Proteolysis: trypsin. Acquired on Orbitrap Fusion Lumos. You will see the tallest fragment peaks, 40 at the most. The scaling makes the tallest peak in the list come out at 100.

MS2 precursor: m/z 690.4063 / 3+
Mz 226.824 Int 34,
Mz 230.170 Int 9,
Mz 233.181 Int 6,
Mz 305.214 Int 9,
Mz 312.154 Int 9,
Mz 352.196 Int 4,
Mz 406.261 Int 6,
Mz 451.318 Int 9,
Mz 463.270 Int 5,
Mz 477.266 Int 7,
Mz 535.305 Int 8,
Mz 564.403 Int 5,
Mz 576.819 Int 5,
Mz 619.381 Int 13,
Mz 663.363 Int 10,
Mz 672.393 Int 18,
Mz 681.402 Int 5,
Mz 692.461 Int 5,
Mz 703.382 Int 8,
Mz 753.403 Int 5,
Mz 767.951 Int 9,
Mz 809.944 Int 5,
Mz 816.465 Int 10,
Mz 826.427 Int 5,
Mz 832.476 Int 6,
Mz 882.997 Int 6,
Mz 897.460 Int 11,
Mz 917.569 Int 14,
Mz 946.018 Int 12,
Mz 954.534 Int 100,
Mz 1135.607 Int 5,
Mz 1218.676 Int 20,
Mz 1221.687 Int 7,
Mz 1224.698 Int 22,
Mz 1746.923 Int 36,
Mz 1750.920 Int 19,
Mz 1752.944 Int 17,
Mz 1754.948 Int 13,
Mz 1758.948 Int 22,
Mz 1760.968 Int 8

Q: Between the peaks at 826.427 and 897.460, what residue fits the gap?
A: The match is alanine (A): gap 71.033, residue mass 71.037.

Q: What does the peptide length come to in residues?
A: 12 residues.

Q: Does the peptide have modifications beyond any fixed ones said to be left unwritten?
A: Yes, record a TMTpro tag on the N-terminus and a TMTpro tag on K12.

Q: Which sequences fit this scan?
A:
  (+304.21)-TEQYAVRPQQIK(+304.21) (confidence 99%)

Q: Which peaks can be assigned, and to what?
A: y(1)+ 451.318; y(2)+ 564.403; y(3)+ 692.461; y(5)+ 917.569; y(10)++ 767.951; y(11)++ 832.476; b(1)+ 406.261; b(2)+ 535.305; b(3)+ 663.363; b(4)+ 826.427; b(5)+ 897.460; b(7)++ 576.819; b(10)++ 753.403; b(11)++ 809.944; b(7)-NH3+ 1135.607; intact tag 305.214

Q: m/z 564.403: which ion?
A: m/z 564.403 is identified as y(2)+, representing the last 2 residues (IK), charge 1+.

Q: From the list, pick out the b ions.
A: b1, b2, b3, b4, b5, b7, b10 and b11.

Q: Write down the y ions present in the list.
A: y1, y2, y3, y5, y10 and y11.